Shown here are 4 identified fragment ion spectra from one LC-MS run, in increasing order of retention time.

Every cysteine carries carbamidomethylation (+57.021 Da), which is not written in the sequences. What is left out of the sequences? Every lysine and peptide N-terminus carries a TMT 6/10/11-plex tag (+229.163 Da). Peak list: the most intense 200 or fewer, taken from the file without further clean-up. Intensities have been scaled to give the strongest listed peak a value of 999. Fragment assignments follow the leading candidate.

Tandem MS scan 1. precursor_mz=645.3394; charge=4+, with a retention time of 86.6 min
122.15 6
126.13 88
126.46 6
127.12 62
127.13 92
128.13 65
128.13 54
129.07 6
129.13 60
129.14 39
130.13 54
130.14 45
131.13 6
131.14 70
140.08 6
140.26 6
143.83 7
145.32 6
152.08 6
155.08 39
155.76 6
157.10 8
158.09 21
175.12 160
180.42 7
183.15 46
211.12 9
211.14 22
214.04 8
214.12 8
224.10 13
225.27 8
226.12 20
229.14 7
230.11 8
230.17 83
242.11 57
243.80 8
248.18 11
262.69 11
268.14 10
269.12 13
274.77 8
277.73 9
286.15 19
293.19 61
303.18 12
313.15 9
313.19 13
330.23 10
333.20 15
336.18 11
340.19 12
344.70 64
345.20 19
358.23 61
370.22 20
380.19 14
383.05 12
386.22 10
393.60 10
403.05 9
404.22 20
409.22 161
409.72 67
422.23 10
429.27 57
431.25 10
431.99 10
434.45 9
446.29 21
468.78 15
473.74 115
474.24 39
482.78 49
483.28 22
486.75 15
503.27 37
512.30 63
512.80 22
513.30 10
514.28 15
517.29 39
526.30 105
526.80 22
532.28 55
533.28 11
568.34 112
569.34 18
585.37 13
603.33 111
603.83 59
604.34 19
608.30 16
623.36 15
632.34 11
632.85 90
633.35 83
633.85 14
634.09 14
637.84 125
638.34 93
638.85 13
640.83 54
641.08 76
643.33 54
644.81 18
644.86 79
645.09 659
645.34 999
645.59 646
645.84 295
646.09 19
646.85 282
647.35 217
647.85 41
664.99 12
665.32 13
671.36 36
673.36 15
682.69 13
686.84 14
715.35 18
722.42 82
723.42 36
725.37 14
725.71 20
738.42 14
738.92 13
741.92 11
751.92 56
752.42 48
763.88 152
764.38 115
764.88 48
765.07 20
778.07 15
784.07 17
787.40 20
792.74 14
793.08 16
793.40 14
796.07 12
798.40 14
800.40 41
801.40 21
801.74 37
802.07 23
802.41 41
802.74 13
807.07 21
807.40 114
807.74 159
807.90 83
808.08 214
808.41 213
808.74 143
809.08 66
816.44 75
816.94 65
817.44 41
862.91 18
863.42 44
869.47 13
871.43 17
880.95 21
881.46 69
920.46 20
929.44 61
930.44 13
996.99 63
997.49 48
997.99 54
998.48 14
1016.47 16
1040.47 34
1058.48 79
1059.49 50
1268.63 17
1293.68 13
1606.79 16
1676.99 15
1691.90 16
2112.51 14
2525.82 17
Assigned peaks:
| m/z | ion |
|---|---|
| 175.12 | y1 +R |
| 303.18 | y2 +Q |
| 404.22 | y3 +T |
| 532.28 | y4 +Q |
| 344.70 | y5++ +R |
| 409.22 | y6++ +E |
| 473.74 | y7++ +E |
| 643.33 | y10++ +PLE |
| 686.84 | y11++ +S |
| 715.35 | y12++ +G |
| 763.88 | y13++ +P |
| 807.40 | y14++ +S |
| 871.43 | y15++ +Q |
| 996.99 | y18++ +PGP |
| 664.99 | y18+++ |
| 358.23 | b1 +Q |
| 429.27 | b2 +A |
| 585.37 | b3 +R |
| 293.19 | b3++ |
| 370.22 | b5++ +PG |
| 482.78 | b7++ +PQ |
| 526.30 | b8++ +S |
| 603.33 | b10++ +PG |
| 751.92 | b13++ +SPL |
| 816.44 | b14++ +E |
| 880.95 | b15++ +E |
| 682.69 | b17+++ +ER |
| 725.37 | b18+++ +Q |
| 801.74 | b20+++ +TQ |
| 158.09 | y1-NH3 |
| 286.15 | y2-NH3 |
| 386.22 | y3-H2O |
| 514.28 | y4-H2O |
| 671.36 | y5-NH3 |
| 336.18 | y5-NH3++ |
| 800.40 | y6-NH3 |
| 929.44 | y7-NH3 |
| 1058.48 | y8-NH3 |
| 1268.63 | y10-NH3 |
| 862.91 | y15-NH3++ |
| 568.34 | b3-NH3 |
| 333.20 | b4-NH3++ |
| 722.42 | b5-NH3 |
| 517.29 | b8-H2O++ |
| 637.84 | b11-H2O++ |
| 330.23 | a1 |
| 640.83 | p-NH3++++ |
| 645.09 | p++++ |
| 155.08 | internal-PG |
| 183.15 | internal-PL-CO |
| 211.14 | internal-PL |
| 224.10 | internal-SPG-H2O |
| 226.12 | internal-PQ |
| 230.11 | internal-QT |
| 242.11 | internal-SPG |
| 313.15 | internal-PQS |
| 340.19 | internal-PLE |
| 380.19 | internal-PGPQ |
| 230.17 | whole tag |
| 126.13 | reporter ion |
| 127.12 | reporter ion |
| 127.13 | reporter ion |
| 128.13 | reporter ion |
| 128.13 | reporter ion |
| 129.13 | reporter ion |
| 129.14 | reporter ion |
| 130.13 | reporter ion |
| 130.14 | reporter ion |
| 131.13 | reporter ion |
| 131.14 | reporter ion |
| 345.20 | y5++ 13C |
| 409.72 | y6++ 13C |
| 474.24 | y7++ 13C |
| 483.28 | b7++ 13C |
| 526.80 | b8++ 13C |
| 533.28 | y4 13C |
| 569.34 | b3-NH3 13C |
| 603.83 | b10++ 13C |
| 604.34 | b10++ 13C2 |
| 638.34 | b11-H2O++ 13C |
| 638.85 | b11-H2O++ 13C2 |
| 641.08 | p-NH3++++ 13C |
| 645.34 | p++++ 13C |
| 645.59 | p++++ 13C2 |
| 645.84 | p++++ 13C3 |
| 665.32 | y18+++ 13C |
| 723.42 | b5-NH3 13C |
| 725.71 | b18+++ 13C |
| 752.42 | b13++ 13C |
| 764.38 | y13++ 13C |
| 764.88 | y13++ 13C2 |
| 801.40 | y6-NH3 13C |
| 802.07 | b20+++ 13C |
| 802.41 | b20+++ 13C2 |
| 802.74 | b20+++ 13C3 |
| 816.94 | b14++ 13C |
| 817.44 | b14++ 13C2 |
| 863.42 | y15-NH3++ 13C |
| 881.46 | b15++ 13C |
| 930.44 | y7-NH3 13C |
| 997.49 | y18++ 13C |
| 997.99 | y18++ 13C2 |
| 1059.49 | y8-NH3 13C |
Matches:
#1 QARPGPQSPGSPLEEERQTQR as its M+1 isotope: 99%
Chemical formula: C104[13C]4H178N35[15N]O37 | Calculated monoisotopic mass: 2576.3258 Da | Explained intensity: 73%

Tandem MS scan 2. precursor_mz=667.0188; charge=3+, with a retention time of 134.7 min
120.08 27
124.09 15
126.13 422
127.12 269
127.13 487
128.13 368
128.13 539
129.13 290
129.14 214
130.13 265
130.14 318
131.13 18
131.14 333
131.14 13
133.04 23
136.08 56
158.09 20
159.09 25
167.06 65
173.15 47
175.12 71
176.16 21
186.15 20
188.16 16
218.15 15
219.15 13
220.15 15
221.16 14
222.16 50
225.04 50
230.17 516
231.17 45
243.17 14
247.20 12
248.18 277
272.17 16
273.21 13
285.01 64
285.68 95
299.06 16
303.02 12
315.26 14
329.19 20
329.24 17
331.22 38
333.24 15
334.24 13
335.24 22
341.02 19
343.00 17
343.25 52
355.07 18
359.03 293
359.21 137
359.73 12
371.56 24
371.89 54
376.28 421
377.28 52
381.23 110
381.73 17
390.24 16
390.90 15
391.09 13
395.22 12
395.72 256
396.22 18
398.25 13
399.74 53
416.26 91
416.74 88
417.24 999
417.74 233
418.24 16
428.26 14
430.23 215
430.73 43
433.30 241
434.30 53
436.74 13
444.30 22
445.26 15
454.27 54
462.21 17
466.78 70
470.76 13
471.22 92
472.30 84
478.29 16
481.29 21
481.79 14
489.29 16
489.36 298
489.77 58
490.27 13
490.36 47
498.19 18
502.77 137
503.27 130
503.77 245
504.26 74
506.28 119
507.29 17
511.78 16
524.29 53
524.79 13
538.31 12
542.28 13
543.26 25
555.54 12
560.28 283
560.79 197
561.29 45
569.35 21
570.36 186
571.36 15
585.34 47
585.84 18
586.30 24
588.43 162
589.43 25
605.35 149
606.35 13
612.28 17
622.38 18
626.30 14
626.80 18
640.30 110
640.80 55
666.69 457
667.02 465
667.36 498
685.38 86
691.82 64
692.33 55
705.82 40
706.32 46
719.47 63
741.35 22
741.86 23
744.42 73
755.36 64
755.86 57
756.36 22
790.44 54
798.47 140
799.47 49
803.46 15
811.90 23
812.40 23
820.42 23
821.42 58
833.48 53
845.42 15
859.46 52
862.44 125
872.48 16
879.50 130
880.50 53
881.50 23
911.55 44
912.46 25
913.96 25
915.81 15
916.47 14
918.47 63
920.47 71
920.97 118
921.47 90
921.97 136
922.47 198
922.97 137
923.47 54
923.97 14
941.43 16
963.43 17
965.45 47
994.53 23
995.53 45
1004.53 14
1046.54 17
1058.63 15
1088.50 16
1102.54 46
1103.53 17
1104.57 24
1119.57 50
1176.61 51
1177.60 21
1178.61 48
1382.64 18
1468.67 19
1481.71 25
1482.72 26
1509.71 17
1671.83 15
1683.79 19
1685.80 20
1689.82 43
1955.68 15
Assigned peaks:
| m/z | ion |
|---|---|
| 376.28 | y1 +K |
| 489.36 | y2 +L |
| 588.43 | y3 +V |
| 719.47 | y4 +M |
| 879.50 | y5 +C |
| 994.53 | y6 +D |
| 820.42 | y11++ |
| 359.21 | b1 +E |
| 506.28 | b2 +F |
| 605.35 | b3 +V |
| 381.23 | b4++ +R |
| 445.26 | b5++ +Q |
| 1004.53 | b6 +D |
| 502.77 | b6++ |
| 1119.57 | b7 +D |
| 560.28 | b7++ |
| 640.30 | b8++ +C |
| 705.82 | b9++ +M |
| 1509.71 | b10 +V |
| 755.36 | b10++ |
| 811.90 | b11++ +L |
| 744.42 | b4-NH3 |
| 872.48 | b5-NH3 |
| 436.74 | b5-NH3++ |
| 1102.54 | b7-NH3 |
| 331.22 | a1 |
| 478.29 | a2 |
| 1481.71 | a10 |
| 666.69 | p+++ |
| 391.09 | internal-DDC |
| 120.08 | immonium F |
| 133.04 | immonium C(cam) |
| 230.17 | whole tag |
| 126.13 | reporter ion |
| 127.12 | reporter ion |
| 127.13 | reporter ion |
| 128.13 | reporter ion |
| 128.13 | reporter ion |
| 129.13 | reporter ion |
| 129.14 | reporter ion |
| 130.13 | reporter ion |
| 130.14 | reporter ion |
| 131.13 | reporter ion |
| 131.14 | reporter ion |
| 131.14 | reporter ion |
| 231.17 | whole tag 13C |
| 377.28 | y1 13C |
| 381.73 | b4++ 13C |
| 490.36 | y2 13C |
| 503.27 | b6++ 13C |
| 507.29 | b2 13C |
| 560.79 | b7++ 13C |
| 561.29 | b7++ 13C2 |
| 589.43 | y3 13C |
| 606.35 | b3 13C |
| 640.80 | b8++ 13C |
| 667.02 | p+++ 13C |
| 667.36 | p+++ 13C2 |
| 706.32 | b9++ 13C |
| 755.86 | b10++ 13C |
| 756.36 | b10++ 13C2 |
| 812.40 | b11++ 13C |
| 880.50 | y5 13C |
| 995.53 | y6 13C |
| 1103.53 | b7-NH3 13C |
| 1482.72 | a10 13C |
Matches:
#1 EFVRQDDCMVLK as its M+1 isotope: 90%
Chemical formula: C81[13C]8H146N20[15N]2O25S2 | Calculated monoisotopic mass: 1997.0480 Da | Explained intensity: 54%

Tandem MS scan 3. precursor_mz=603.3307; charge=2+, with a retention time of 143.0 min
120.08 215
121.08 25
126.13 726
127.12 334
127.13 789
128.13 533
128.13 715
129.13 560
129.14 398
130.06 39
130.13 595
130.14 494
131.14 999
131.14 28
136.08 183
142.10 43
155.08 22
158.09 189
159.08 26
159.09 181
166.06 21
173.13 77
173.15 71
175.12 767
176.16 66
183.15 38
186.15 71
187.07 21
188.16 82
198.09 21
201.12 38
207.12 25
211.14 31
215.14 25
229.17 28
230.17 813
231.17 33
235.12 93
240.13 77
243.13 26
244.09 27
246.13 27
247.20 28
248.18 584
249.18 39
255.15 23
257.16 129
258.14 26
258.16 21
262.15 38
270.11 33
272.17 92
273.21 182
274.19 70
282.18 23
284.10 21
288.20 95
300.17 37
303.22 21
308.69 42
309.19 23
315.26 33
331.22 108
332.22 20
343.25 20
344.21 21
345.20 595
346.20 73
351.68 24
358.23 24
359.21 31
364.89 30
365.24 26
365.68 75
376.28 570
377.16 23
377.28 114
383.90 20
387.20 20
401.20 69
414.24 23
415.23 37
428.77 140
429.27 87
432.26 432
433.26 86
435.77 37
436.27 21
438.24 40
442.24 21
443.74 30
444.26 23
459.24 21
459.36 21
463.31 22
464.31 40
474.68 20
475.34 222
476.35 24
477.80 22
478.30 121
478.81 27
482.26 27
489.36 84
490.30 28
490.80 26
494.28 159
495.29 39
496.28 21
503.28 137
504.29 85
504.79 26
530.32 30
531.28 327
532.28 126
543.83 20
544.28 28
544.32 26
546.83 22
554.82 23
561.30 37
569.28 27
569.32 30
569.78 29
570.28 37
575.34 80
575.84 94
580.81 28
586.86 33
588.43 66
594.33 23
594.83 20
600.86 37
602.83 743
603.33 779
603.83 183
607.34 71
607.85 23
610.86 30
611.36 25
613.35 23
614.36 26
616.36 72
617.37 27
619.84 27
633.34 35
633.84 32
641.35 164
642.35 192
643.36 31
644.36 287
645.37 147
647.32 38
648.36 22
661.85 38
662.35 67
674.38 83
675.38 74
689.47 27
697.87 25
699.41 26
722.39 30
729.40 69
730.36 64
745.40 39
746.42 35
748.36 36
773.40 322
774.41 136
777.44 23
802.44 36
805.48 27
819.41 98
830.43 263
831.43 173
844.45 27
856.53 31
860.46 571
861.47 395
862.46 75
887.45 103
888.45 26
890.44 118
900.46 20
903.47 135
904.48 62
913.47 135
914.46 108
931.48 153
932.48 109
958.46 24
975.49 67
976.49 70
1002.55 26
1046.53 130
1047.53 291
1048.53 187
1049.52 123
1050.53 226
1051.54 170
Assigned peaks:
| m/z | ion |
|---|---|
| 175.12 | y1 +R |
| 274.19 | y2 +V |
| 432.26 | y4 +GT |
| 561.30 | y5 +E |
| 674.38 | y6 +L |
| 860.46 | y7 +W |
| 345.20 | b1 +D |
| 531.28 | b2 +W |
| 644.36 | b3 +L |
| 773.40 | b4 +E |
| 830.43 | b5 +G |
| 931.48 | b6 +T |
| 158.09 | y1-NH3 |
| 257.16 | y2-NH3 |
| 414.24 | y4-H2O |
| 415.23 | y4-NH3 |
| 544.28 | y5-NH3 |
| 913.47 | b6-H2O |
| 503.28 | a2 |
| 616.36 | a3 |
| 745.40 | a4 |
| 903.47 | a6 |
| 602.83 | p++ |
| 240.13 | internal-GTV-H2O |
| 258.14 | internal-GTV |
| 401.20 | internal-LEGT |
| 159.09 | immonium W |
| 230.17 | whole tag |
| 126.13 | reporter ion |
| 127.12 | reporter ion |
| 127.13 | reporter ion |
| 128.13 | reporter ion |
| 128.13 | reporter ion |
| 129.13 | reporter ion |
| 129.14 | reporter ion |
| 130.13 | reporter ion |
| 130.14 | reporter ion |
| 131.14 | reporter ion |
| 131.14 | reporter ion |
| 231.17 | whole tag 13C |
| 258.16 | y2-NH3 13C |
| 346.20 | b1 13C |
| 433.26 | y4 13C |
| 504.29 | a2 13C |
| 532.28 | b2 13C |
| 603.33 | p++ 13C |
| 603.83 | p++ 13C2 |
| 617.37 | a3 13C |
| 645.37 | b3 13C |
| 675.38 | y6 13C |
| 774.41 | b4 13C |
| 831.43 | b5 13C |
| 861.47 | y7 13C |
| 904.48 | a6 13C |
| 914.46 | b6-H2O 13C |
| 932.48 | b6 13C |
Matches:
#1 DWLEGTVR as its M+1 isotope: 99%
Chemical formula: C51[13C]4H86N13[15N]O16 | Calculated monoisotopic mass: 1203.6451 Da | Explained intensity: 64%

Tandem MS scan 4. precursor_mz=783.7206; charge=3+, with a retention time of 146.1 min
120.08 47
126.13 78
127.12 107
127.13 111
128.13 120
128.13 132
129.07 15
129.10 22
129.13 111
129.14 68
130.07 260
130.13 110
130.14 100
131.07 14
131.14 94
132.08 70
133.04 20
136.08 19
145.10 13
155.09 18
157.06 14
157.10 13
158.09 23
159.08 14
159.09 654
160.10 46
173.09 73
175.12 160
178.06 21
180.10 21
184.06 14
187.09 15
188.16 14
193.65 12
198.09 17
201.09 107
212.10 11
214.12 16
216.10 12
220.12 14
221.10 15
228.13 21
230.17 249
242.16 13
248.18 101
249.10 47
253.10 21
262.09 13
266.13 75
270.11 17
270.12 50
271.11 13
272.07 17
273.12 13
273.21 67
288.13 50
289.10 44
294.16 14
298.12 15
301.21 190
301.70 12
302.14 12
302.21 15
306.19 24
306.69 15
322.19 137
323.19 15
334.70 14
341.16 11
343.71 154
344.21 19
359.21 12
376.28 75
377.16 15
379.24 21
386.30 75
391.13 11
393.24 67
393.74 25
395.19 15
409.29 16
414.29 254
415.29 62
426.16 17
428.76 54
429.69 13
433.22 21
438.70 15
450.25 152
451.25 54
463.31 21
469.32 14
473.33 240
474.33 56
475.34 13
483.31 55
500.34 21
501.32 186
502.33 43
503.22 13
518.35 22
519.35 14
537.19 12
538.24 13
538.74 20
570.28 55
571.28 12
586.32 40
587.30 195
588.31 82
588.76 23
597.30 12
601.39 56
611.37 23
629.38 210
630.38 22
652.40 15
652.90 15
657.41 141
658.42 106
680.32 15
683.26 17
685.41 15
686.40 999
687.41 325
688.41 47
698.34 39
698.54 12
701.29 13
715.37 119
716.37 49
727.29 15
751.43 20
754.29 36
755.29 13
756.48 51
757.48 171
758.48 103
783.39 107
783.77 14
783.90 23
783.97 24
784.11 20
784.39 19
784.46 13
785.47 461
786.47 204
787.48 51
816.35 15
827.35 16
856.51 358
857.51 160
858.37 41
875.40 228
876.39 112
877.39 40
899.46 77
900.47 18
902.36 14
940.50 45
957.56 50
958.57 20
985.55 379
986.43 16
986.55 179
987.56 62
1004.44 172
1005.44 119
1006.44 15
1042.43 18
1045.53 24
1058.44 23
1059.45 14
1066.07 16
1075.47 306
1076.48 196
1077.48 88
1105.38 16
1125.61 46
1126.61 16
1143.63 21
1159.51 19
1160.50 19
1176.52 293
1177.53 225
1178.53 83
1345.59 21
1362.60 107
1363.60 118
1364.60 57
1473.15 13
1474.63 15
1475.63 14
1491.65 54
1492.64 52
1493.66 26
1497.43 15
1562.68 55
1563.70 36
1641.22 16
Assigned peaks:
| m/z | ion |
|---|---|
| 175.12 | y1 +R |
| 322.19 | y2 +F |
| 450.25 | y3 +Q |
| 587.30 | y4 +H |
| 294.16 | y4++ |
| 715.37 | y5 +Q |
| 875.40 | y6 +C |
| 1004.44 | y7 +E |
| 1075.47 | y8 +A |
| 538.24 | y8++ |
| 1176.52 | y9 +T |
| 588.76 | y9++ |
| 1362.60 | y10 +W |
| 1491.65 | y11 +E |
| 1562.68 | y12 +A |
| 301.21 | b1 +A |
| 414.29 | b2 +I |
| 501.32 | b3 +S |
| 629.38 | b4 +Q |
| 686.40 | b5 +G |
| 785.47 | b6 +V |
| 856.51 | b7 +A |
| 985.55 | b8 +E |
| 158.09 | y1-NH3 |
| 433.22 | y3-NH3 |
| 570.28 | y4-NH3 |
| 698.34 | y5-NH3 |
| 858.37 | y6-NH3 |
| 429.69 | y6-NH3++ |
| 986.43 | y7-H2O |
| 1058.44 | y8-NH3 |
| 483.31 | b3-H2O |
| 611.37 | b4-H2O |
| 273.21 | a1 |
| 386.30 | a2 |
| 473.33 | a3 |
| 601.39 | a4 |
| 757.48 | a6 |
| 957.56 | a8 |
| 129.10 | internal-GV-CO |
| 145.10 | internal-TA-CO |
| 157.10 | internal-GV |
| 173.09 | internal-TA |
| 198.09 | internal-SQ-H2O |
| 201.09 | internal-AE |
| 216.10 | internal-SQ |
| 228.13 | internal-GVA |
| 266.13 | internal-QH |
| 270.12 | internal-WT-H2O |
| 273.12 | internal-SQG |
| 288.13 | internal-WT |
| 289.10 | internal-CQ |
| 302.14 | internal-TAE |
| 426.16 | internal-CQH |
| 120.08 | immonium F |
| 133.04 | immonium C(cam) |
| 159.09 | immonium W |
| 230.17 | whole tag |
| 126.13 | reporter ion |
| 127.12 | reporter ion |
| 127.13 | reporter ion |
| 128.13 | reporter ion |
| 128.13 | reporter ion |
| 129.13 | reporter ion |
| 129.14 | reporter ion |
| 130.13 | reporter ion |
| 130.14 | reporter ion |
| 131.14 | reporter ion |
| 160.10 | immonium W 13C |
| 302.21 | b1 13C |
| 323.19 | y2 13C |
| 415.29 | b2 13C |
| 451.25 | y3 13C |
| 474.33 | a3 13C |
| 475.34 | a3 13C2 |
| 502.33 | b3 13C |
| 538.74 | y8++ 13C |
| 571.28 | y4-NH3 13C |
| 588.31 | y4 13C |
| 630.38 | b4 13C |
| 687.41 | b5 13C |
| 688.41 | b5 13C2 |
| 716.37 | y5 13C |
| 758.48 | a6 13C |
| 786.47 | b6 13C |
| 787.48 | b6 13C2 |
| 857.51 | b7 13C |
| 876.39 | y6 13C |
| 877.39 | y6 13C2 |
| 958.57 | a8 13C |
| 986.55 | b8 13C |
| 987.56 | b8 13C2 |
| 1005.44 | y7 13C |
| 1006.44 | y7 13C2 |
| 1059.45 | y8-NH3 13C |
| 1076.48 | y8 13C |
| 1077.48 | y8 13C2 |
| 1177.53 | y9 13C |
| 1178.53 | y9 13C2 |
| 1363.60 | y10 13C |
| 1364.60 | y10 13C2 |
| 1492.64 | y11 13C |
| 1493.66 | y11 13C2 |
Matches:
#1 AISQGVAEWTAECQHQFR as its M+2 isotope: 99%
Chemical formula: C99[13C]4H156N29[15N]O31S | Calculated monoisotopic mass: 2346.1378 Da | Explained intensity: 80%

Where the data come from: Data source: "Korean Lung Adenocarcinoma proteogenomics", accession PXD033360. The specimen is from Homo sapiens. Digested with trypsin. Spectra were acquired by HCD fragmentation; the instrument was Q Exactive.